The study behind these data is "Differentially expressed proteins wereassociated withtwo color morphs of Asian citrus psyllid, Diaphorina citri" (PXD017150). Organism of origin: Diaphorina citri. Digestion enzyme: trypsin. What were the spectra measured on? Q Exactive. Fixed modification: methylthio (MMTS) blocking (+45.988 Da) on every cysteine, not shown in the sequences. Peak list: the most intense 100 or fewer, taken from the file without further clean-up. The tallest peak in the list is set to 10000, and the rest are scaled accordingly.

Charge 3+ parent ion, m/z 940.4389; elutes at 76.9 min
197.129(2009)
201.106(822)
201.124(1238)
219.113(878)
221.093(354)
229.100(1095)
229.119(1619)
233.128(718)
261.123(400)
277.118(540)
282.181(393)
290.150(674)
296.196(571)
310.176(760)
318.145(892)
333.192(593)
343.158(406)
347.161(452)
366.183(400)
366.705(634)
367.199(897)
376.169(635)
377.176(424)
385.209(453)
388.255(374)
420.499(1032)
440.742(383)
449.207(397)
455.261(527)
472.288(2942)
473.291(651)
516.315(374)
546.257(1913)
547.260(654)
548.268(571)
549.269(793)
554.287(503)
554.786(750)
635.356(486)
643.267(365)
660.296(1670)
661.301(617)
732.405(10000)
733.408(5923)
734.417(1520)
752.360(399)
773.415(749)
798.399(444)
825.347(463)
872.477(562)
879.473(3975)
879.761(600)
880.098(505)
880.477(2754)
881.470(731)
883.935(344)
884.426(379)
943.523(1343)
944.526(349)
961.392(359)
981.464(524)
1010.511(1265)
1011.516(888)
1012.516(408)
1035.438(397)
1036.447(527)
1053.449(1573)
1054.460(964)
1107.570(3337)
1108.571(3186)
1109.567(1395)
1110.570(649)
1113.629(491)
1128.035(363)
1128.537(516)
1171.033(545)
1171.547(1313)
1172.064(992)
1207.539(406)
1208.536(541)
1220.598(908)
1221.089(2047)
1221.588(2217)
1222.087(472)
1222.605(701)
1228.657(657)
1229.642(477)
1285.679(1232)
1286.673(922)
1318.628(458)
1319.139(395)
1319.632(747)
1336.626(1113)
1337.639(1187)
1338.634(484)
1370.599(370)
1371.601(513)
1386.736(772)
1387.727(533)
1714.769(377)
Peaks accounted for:
- 472.288: y4
- 635.356: y5 +Y
- 732.405: y6 +P
- 366.705: y6^2
- 879.473: y7 +F
- 1010.511: y8 +M
- 1107.570: y9 +P
- 554.287: y9^2
- 1336.626: y11 +DN
- 883.935: y15^2
- 229.119: b2 +EV
- 385.209: b4 +VG
- 752.360: b7 +YGF
- 1053.449: b10 +N(deam)GE
- 1207.539: b12 +PG
- 1370.599: b13 +Y
- 455.261: y4-NH3
- 1318.628: y11-H2O
- 1319.632: y11-NH3
- 310.176: b3-H2O
- 367.199: b4-H2O
- 1035.438: b10-H2O
- 201.124: a2
- 201.106: int(PM-CO)
- 221.093: int(GY)
- 229.100: int(PM)
- 233.128: int(PY-CO)
- 261.123: int(PY)
- 318.145: int(PGY)
- 376.169: int(PMF)
- 449.207: int(GYID)
- 546.257: int(PGYID)
- 660.296: int(PGYIDN)
- 473.291: y4+i
- 547.260: int(PGYID)+i
- 661.301: int(PGYIDN)+i
- 733.408: y6+i
- 734.417: y6+2i
- 880.477: y7+i
- 1011.516: y8+i
- 1012.516: y8+2i
- 1054.460: b10+i
- 1108.571: y9+i
- 1109.567: y9+2i
- 1110.570: y9+3i
- 1208.536: b12+i
- 1337.639: y11+i
- 1338.634: y11+2i
- 1371.601: b13+i
Call: EVVGYGFN(deam)GEPGYIDNPMFPYPSIR, probability 95%
Chemical formula: C131H183N29O39S; Calculated mass: 2818.2949 Da; Precursor error: +0.0 ppm; Share of listed intensity explained: 65%; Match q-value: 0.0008